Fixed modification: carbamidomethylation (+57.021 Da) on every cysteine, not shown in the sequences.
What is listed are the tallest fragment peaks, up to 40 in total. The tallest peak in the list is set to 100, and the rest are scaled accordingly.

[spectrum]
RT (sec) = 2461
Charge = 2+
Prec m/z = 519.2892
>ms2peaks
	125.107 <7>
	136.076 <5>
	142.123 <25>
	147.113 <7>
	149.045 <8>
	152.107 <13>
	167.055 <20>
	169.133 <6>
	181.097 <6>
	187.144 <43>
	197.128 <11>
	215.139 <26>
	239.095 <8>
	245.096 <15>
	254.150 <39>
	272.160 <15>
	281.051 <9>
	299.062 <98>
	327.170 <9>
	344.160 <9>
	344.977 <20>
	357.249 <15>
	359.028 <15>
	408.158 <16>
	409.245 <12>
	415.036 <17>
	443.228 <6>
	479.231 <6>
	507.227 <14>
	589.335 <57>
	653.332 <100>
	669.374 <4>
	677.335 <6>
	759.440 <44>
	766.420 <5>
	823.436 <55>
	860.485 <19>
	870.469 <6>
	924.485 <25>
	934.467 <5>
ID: LTGLPM(+15.99)YVK
Match confidence: high, 99%
PTMs: oxidation on M6
Formula: C48H80N10O13S
Theoretical neutral mass: 1036.5627 Da
Explained intensity: 62%
Cleavages seen: 6 of 8
Precursor neutral mass: 1036.564 Da
Ions assigned: 136.076 imm(Y) | 147.113 y1 | 187.144 a2 | 197.128 b2-H2O | 215.139 b2 | 245.096 internal PM(+15.99) | 254.150 b3-H2O | 272.160 b3 | 327.170 y5^2+ | 408.158 internal PM(+15.99)Y | 409.245 y3 | 507.227 internal PM(+15.99)YV | 589.335 y5-CH4SO | 653.332 y5 | 759.440 y7-CH4SO | 766.420 y6 | 823.436 y7 | 860.485 y8-CH4SO | 924.485 y8

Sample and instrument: Organism of origin: Homo sapiens. Fragment ions were generated by HCD.